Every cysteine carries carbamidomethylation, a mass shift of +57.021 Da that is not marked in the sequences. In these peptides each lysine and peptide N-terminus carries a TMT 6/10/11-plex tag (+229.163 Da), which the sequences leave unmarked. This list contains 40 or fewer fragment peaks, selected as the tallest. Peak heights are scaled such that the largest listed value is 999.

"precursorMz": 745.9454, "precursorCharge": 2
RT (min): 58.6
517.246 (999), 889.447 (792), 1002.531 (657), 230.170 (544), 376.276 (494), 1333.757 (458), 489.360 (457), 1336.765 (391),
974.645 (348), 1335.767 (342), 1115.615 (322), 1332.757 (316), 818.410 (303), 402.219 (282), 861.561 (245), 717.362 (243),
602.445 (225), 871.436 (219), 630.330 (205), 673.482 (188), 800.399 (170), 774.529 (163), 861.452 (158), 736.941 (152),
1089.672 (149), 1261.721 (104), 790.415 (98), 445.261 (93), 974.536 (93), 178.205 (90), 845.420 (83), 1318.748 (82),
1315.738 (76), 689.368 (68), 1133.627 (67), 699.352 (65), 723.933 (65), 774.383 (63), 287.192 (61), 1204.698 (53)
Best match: GDDLSTAILK
Probability correct: 99%
Close rivals: none close
Mods: only the fixed ones
Error: +0.3 ppm
Explained intensity: 78%
Cleavages seen: 9 of 9
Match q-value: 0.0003
Taxon: Mus musculus
Residues the ladder does not order: none
Annotation:
517.246  b3
889.447  b7
1002.531  b8
230.170  whole tag
376.276  y1
489.360  y2
974.645  y7
1115.615  b9
818.410  b6
402.219  b2
861.561  y6
717.362  b5
602.445  y3
871.436  b7-H2O
630.330  b4
673.482  y4
800.399  b6-H2O
774.529  y5
861.452  a7
736.941  precursor-H2O++
1089.672  y8
790.415  a6
974.536  a8
689.368  a5
699.352  b5-H2O
287.192  b1
1204.698  y9

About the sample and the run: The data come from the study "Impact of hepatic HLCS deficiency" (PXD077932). Organism(s): Mus musculus. Experimental condition: run type: fraction series; material: liver; genotype: Hlcs floxed; time: 24 h fasted; tmt mix: eGFP-injected control and iCre-injected Hlcs liver knockout; fraction: 3. Digestion protease: trypsin. Instrument = Orbitrap Fusion Lumos; fragmentation = HCD.